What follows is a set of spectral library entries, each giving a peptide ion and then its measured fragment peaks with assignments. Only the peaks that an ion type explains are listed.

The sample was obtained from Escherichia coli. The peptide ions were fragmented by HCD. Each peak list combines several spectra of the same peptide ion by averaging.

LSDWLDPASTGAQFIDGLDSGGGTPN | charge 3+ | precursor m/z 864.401
183.113 2 b2-H2O
199.109 2 int TP
201.124 3 b2
212.104 4 y2-H2O
213.088 13 y2-NH3
230.114 100 y2
257.126 2 int GAQ
273.120 1 int GGGT
274.120 3 int DW-CO
284.126 2 int DPA
298.141 3 b3-H2O
302.115 5 int DW
313.154 2 y3-H2O
316.152 7 b3
331.162 4 y3
358.170 2 int TGAQ
370.174 4 y4-H2O
376.188 4 int FID
389.146 5 int SDW
401.169 2 int DGLD
427.195 3 y5-H2O
445.206 2 y5
474.236 8 a4
484.219 4 b4-H2O
485.233 3 int PASTGA
502.228 11 b4
530.226 3 int DWLD
571.251 3 y7-H2O
587.321 4 a5
589.263 2 y7
597.302 2 b5-H2O
615.315 7 b5
686.277 3 y8-H2O
702.346 2 a6
712.334 3 b6-H2O
730.342 14 b6
898.433 5 b8
985.465 3 b9
1068.504 2 b10-H2O
1086.513 3 b10
1143.533 2 b11
1214.575 3 b12
1342.630 6 b13
1489.699 3 b14
Confidence: confident